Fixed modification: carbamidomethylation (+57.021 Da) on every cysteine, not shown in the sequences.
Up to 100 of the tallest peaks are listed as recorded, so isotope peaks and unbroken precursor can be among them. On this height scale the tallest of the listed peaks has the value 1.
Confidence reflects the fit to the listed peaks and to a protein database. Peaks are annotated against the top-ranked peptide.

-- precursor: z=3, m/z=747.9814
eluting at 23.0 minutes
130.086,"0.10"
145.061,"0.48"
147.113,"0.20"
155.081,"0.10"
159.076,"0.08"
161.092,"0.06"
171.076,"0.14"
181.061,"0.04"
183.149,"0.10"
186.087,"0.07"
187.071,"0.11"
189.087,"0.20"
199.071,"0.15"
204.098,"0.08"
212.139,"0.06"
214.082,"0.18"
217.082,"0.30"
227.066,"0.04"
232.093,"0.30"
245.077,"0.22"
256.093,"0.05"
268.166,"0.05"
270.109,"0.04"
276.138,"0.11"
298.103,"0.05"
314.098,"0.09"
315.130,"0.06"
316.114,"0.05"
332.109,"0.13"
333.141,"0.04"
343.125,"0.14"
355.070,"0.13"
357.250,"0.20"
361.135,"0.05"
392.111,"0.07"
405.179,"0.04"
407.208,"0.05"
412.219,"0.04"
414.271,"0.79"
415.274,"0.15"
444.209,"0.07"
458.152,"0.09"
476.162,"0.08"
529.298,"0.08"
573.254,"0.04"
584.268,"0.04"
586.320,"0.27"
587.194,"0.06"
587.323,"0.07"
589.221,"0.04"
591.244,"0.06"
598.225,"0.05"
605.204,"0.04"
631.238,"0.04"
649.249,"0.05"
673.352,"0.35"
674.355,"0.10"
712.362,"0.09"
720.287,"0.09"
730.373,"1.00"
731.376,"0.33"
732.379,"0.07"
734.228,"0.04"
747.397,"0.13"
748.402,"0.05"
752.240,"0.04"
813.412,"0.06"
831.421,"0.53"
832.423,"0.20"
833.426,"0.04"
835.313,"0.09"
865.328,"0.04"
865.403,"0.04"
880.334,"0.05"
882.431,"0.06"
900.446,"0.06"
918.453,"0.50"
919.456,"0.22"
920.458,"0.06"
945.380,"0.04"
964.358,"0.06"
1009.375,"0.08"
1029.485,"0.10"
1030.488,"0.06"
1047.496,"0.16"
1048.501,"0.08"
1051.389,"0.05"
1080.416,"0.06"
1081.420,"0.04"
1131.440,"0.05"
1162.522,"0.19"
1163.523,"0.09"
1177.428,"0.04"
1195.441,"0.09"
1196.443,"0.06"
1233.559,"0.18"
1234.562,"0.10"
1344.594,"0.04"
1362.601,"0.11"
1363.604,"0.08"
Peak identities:
- y1+ +K, 147.113
- y3+ +PI, 357.250
- y4+ +G, 414.271
- y5+ +D, 529.298
- y6+ +G, 586.320
- y7+ +S, 673.352
- y8+ +G, 730.373
- y9+ +T, 831.421
- y10+ +S, 918.453
- y11+ +E, 1047.496
- y12+ +D, 1162.522
- y13+ +A, 1233.559
- y14+ +E, 1362.601
- b2+ +SG, 145.061
- b3+ +S, 232.093
- b4+ +E, 361.135
- b5+ +D, 476.162
- b6+ +E, 605.204
- b7+ +M[+15.9949], 752.240
- b8+ +K, 880.334
- b9+ +E, 1009.375
- b10+ +A, 1080.416
- b11+ +D, 1195.441
- b11++, 598.225
- y1-NH3+, 130.086
- y8-H2O+, 712.362
- y9-H2O+, 813.412
- y9-H2O++, 407.208
- y10-H2O+, 900.446
- y11-H2O+, 1029.485
- y12-NH3++, 573.254
- y14-H2O+, 1344.594
- b3-H2O+, 214.082
- b4-H2O+, 343.125
- b5-H2O+, 458.152
- b6-H2O+, 587.194
- b7-H2O+, 734.228
- b9-CH4SO+, 945.380
- b11-CH4SO+, 1131.440
- b11-H2O+, 1177.428
- b11-H2O++, 589.221
- a3+, 204.098
- a4+, 333.141
- internal GP, 155.081
- internal TG, 159.076
- internal ST-CO, 161.092
- internal ST-H2O, 171.076
- internal AD, 187.071
- internal ST, 189.087
- internal SE-H2O, 199.071
- internal SE, 217.082
- internal ED-H2O, 227.066
- internal ED, 245.077
- internal GPI, 268.166
- internal DGP, 270.109
- internal M[+15.9949]K, 276.138
- internal EAD-H2O, 298.103
- internal SED-H2O, 314.098
- internal EAD, 316.114
- internal SED, 332.109
- internal DEM[+15.9949], 392.111
- internal EM[+15.9949]K, 405.179
- internal KEAD, 444.209
- y4+ 13C, 415.274
- y6+ 13C, 587.323
- y7+ 13C, 674.355
- y8+ 13C, 731.376
- y8+ 13C2, 732.379
- y9+ 13C, 832.423
- y9+ 13C2, 833.426
- y10+ 13C, 919.456
- y10+ 13C2, 920.458
- y11-H2O+ 13C, 1030.488
- y11+ 13C, 1048.501
- b10+ 13C, 1081.420
- y12+ 13C, 1163.523
- b11+ 13C, 1196.443
- y13+ 13C, 1234.562
- y14+ 13C, 1363.604
Best hit: SGSEDEM[+15.9949]KEADESTGSGDGPIK [0.99]
Modified residues: oxidation on M7
Formula: C87H140N24O43S
Calculated mass: 2240.9227 Da
Precursor error: -0.1 ppm
Cleavages seen: 19 of 21
From protein: Calmegin (CLGN, O14967)
Order not shown by the fragments: S1-G2, P20-I21

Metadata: This one is from Homo sapiens. Sample conditions: clinical group: histologically normal; time: fetal; material: heart; extract: SDS-PAGE gel protein fractionation; method: gel fractionation, LTQ Orbitrap Velos; fraction: 11. Protease for the digest: trypsin. How were the ions fragmented? By HCD.